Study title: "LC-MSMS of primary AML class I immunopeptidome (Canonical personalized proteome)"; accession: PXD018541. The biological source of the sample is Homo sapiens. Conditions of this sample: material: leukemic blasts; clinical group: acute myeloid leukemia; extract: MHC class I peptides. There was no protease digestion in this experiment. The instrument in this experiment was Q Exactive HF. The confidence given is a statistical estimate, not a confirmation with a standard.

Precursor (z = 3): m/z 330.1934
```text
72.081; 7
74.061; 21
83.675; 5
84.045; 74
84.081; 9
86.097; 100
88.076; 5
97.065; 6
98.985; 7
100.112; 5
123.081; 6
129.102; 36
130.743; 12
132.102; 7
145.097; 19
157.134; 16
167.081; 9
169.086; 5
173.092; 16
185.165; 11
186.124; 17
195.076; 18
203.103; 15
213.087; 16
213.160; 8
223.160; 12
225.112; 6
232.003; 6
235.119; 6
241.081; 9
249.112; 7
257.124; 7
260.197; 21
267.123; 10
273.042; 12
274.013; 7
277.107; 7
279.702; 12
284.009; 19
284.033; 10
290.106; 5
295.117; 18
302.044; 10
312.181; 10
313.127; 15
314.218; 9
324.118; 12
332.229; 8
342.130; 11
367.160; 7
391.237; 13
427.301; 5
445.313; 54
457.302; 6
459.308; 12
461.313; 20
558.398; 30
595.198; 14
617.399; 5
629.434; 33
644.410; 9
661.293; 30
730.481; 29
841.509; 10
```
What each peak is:
132.102	y1
260.197	y2
445.313	y4
223.160	y4²⁺
558.398	y5
279.702	y5²⁺
629.434	y6
730.481	y7
427.301	y4-H2O
841.509	y8-H2O
241.081	b2-H2O
342.130	b3-H2O
314.218	int. GKK
74.061	imm T
84.045	imm E-H2O
84.081	imm K-NH3
86.097	imm L/I
Best candidate: EETAIGKKI
Confidence: near certain
Modifications: none
Formula: C43H77N11O15
Monoisotopic mass: 987.5601 Da
Precursor error: -1.7 ppm
Intensity explained: 46%
Bond coverage: 6 of 8
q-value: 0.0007
Source protein: Splicing factor 3A subunit 1 (SF3A1, Q15459)
Protein positions: 480-488
Species: Homo sapiens